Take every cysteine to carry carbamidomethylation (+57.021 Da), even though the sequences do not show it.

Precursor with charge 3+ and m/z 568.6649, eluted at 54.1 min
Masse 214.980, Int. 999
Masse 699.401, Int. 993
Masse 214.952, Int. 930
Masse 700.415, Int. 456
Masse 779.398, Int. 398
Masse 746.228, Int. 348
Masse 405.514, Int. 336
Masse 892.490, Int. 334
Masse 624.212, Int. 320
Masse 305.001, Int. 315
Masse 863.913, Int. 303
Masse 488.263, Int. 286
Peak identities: 699.40 is y7+ | 779.40 is b7+ | 892.49 is b8+ +L
Putative peptide: IAQHISELIGGTPLVR
How sure: 0.60

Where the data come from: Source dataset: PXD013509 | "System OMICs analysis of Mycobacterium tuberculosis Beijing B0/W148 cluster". Sample organism: Mycobacterium tuberculosis. Sample details: material: cells; medium: Middlebrook 7H9 with OADC; extract: whole-cell lysate, in-gel trypsin digest. Digestion: trypsin. What were the spectra measured on? Q Exactive.